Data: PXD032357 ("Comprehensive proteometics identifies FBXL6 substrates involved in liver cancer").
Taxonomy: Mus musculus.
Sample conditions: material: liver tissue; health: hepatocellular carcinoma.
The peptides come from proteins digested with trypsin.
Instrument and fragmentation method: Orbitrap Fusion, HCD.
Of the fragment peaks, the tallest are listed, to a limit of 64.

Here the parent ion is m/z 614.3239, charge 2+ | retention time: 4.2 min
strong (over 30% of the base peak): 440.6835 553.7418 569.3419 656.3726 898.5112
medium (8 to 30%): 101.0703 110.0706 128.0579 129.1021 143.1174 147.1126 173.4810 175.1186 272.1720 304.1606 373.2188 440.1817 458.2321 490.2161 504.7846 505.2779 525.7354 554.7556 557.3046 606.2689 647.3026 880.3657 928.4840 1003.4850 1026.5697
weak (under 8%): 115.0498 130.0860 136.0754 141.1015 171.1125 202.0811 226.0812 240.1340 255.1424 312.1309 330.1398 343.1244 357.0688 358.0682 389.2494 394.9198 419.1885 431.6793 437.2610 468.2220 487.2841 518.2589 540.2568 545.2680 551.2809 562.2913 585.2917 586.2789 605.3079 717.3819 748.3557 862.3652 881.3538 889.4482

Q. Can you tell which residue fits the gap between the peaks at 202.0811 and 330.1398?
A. The gap equals 128.0587 and corresponds to glutamine (Q), which has a residue mass of 128.0586.

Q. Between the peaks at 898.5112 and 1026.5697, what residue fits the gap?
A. With a residue mass of 128.0586, glutamine (Q) matches the gap of 128.0585.

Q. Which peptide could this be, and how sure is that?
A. NSQK(gg)SPVTPR 99%

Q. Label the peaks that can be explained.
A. 101.0703 imm Q, 175.1186 y(1), 202.0811 b(2), 255.1424 y(2)-NH3, 272.1720 y(2), 312.1309 b(3)-H2O, 330.1398 b(3), 373.2188 y(3), 504.7846 y(8)-H2O(2+), 505.2779 y(8)-NH3(2+), 545.2680 internal SQK(gg)S, 557.3046 y(9)(2+), 569.3419 y(5), 656.3726 y(6), 898.5112 y(7), 1026.5697 y(8)

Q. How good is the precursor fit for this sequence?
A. Taking 614.3257 as the calculated m/z, the error equals -2.8 ppm.

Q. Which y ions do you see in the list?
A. y1, y2, y3, y5, y6, y7, y8 and y9.

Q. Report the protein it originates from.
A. SH3 domain-containing protein 19 (Sh3d19, A0A571BEF4), residues 247 to 256.